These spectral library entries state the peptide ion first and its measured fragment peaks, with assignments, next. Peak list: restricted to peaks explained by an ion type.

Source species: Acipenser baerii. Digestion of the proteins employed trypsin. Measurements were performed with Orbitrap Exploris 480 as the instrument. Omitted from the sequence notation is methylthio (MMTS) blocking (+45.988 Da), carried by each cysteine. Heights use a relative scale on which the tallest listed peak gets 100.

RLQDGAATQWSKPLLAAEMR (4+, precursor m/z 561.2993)
101.0715	10	Imm-Q
159.0911	19	Imm-W
175.1185	8	y1
183.1473	8	internal-PL-CO
211.1418	7	internal-PL
216.1338	11	internal-SK
230.1131	8	internal-TQ
306.1591	19	y2
435.2014	10	y3
450.7521	5	y8 2+
506.2374	24	y4
513.2776	18	b4
514.7994	5	y9 2+
570.2989	27	b5
577.2755	45	y5
613.3416	17	a6
641.3359	50	b6
684.3785	18	a7
690.3596	25	y6
712.3734	35	b7
795.4109	10	b8-H2O
803.4438	10	y7
813.4217	8	b8
900.4964	100	y8
923.4676	4	b9-H2O
941.4799	12	b9
1028.5916	7	y9
1115.6233	15	y10
1196.5790	4	b11-H2O
1301.7023	9	y11
1411.7427	13	y12-H2O
Estimated probability: 99%

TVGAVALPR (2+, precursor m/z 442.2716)
158.0925	3	y1-NH3
173.1281	79	a2
175.1157	20	y1
201.1232	14	b2
228.1337	4	internal-VGA
255.1448	9	y2-NH3
258.1430	7	b3
272.1708	5	y2
299.1719	6	internal-GAVA
456.2895	14	y4
555.3602	13	y5
626.3998	6	y6
683.4193	100	y7
Estimated probability: 99%